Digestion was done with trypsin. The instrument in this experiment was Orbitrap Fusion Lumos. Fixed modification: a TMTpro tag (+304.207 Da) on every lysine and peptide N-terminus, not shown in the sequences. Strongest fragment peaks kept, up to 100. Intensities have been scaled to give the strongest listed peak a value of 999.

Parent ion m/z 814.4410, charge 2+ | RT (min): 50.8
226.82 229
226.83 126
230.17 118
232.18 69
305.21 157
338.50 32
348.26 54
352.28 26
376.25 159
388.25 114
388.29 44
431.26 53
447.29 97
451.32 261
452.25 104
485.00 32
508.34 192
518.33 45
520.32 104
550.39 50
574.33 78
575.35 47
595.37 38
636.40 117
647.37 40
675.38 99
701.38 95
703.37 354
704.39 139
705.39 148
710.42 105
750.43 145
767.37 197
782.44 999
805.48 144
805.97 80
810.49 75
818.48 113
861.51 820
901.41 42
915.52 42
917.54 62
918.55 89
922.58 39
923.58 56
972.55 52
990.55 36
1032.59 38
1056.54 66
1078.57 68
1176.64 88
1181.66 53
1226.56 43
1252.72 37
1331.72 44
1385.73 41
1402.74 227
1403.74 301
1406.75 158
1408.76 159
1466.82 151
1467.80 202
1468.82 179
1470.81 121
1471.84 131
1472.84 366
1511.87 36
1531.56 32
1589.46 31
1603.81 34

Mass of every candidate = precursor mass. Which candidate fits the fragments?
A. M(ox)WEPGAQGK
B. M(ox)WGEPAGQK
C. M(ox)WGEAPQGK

Result: A, M(ox)WEPGAQGK. Totals of matched b and y ions: 9 for A, 5 for B and 6 for C.

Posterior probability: 99%
Explained peaks: 451.32 y1; 508.34 y2; 636.40 y3; 861.51 y6; 431.26 y6 2+; 990.55 y7; 1176.64 y8; 452.25 b1; 767.37 b3; 972.55 y7-H2O; 574.33 b2-CH4SO; 703.37 b3-CH4SO; 1056.54 b7-CH4SO; 782.44 parent-CH4SO 2+; 305.21 cleaved tag